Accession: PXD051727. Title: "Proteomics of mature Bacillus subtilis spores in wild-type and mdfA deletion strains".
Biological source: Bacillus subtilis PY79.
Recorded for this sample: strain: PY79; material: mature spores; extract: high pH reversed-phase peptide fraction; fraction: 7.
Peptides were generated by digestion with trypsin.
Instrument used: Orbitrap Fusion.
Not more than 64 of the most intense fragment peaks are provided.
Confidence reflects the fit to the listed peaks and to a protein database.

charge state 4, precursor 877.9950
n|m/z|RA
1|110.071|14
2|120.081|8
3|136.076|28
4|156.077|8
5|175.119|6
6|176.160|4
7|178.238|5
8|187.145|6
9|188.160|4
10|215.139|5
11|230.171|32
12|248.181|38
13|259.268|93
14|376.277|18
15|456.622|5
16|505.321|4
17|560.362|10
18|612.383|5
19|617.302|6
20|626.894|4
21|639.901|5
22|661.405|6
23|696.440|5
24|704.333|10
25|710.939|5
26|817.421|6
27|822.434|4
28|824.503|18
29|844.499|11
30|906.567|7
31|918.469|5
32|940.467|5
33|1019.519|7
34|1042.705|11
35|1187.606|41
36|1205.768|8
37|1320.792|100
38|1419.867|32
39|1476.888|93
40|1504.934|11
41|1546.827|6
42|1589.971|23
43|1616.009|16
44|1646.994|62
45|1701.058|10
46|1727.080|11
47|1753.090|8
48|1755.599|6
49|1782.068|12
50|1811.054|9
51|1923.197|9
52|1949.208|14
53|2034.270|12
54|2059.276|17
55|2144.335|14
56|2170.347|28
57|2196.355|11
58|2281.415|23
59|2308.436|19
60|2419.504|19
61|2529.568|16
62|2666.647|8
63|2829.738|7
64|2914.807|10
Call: (tmt)-K(tmt)LQTLYDVGLGYITLGQPATTLSGGEAQR
Confidence in the match: 0.99
Alternative assignments: none close
Mods: a TMT 6/10/11-plex tag on the N-terminus and a TMT 6/10/11-plex tag on K1; Molecular formula: C151[13C]8H260N38[15N]2O48; Calculated monoisotopic mass: 3507.9343 Da; Explained intensity: 45%; Bonds covered: 14 of 28; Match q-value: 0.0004; Precursor neutral mass: 3507.951 Da; Residues whose order the peaks leave open: K1-L5, Y12-Q17, P18-A19, G24-Q28
Annotation: 1320.792 [b7] | 1476.888 [b9] | 1646.994 [b11] | 1187.606 [y12] | 230.171 [whole tag] | 1419.867 [b8] | 136.076 [imm. Y] | 1589.971 [b10] | 1042.705 [b5] | 704.333 [y7] | 1205.768 [b6] | 1019.519 [y10] | 817.421 [y8] | 187.145 [int(TL-CO)] | 175.119 [y1] | 617.302 [y6] | 215.139 [int(TL)] | 918.469 [y9]